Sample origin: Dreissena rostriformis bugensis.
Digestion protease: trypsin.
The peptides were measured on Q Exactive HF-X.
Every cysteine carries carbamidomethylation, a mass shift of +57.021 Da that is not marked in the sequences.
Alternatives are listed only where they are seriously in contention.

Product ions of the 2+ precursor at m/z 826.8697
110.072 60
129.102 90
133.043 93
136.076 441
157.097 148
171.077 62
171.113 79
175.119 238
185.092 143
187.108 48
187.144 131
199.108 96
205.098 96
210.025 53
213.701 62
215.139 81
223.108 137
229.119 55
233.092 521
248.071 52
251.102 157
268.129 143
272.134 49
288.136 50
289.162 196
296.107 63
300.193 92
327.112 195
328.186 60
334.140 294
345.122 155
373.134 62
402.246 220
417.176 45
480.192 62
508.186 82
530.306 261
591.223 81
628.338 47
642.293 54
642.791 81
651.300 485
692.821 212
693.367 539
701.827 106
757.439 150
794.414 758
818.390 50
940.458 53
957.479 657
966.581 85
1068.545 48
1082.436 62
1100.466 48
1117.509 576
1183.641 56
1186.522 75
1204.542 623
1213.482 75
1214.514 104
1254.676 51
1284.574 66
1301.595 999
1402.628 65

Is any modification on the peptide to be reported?
The answer is no.

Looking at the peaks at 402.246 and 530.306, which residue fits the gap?
The distance between the peaks is 128.060, which fits the residue mass of glutamine (Q), 128.059.

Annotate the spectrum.
175.119 y1 +R, 289.162 y2 +N, 402.246 y3 +L, 530.306 y4 +Q, 693.367 y5 +Y, 794.414 y6 +T, 957.479 y7 +Y, 1117.509 y8 +C, 1204.542 y9 +S, 1301.595 y10 +P, 651.300 y10^2+, 701.827 y11^2+ +T, 251.102 b2 +YS, 272.134 y2-NH3, 940.458 y7-NH3, 1186.522 y9-H2O, 1284.574 y10-NH3, 642.293 y10-H2O^2+, 642.791 y10-NH3^2+, 692.821 y11-H2O^2+, 233.092 b2-H2O, 334.140 b3-H2O, 223.108 a2, 157.097 int PS-CO, 171.113 int TP-CO, 185.092 int PS, 199.108 int TP, 248.071 int SC, 327.112 int PSC-H2O, 345.122 int PSC, 508.186 int PSCY, 133.043 imm(C(cam)), 136.076 imm(Y)

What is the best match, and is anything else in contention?
YSTPSCYTYQLNR
Posterior probability: 99%
Could also be: none close

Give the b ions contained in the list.
b2.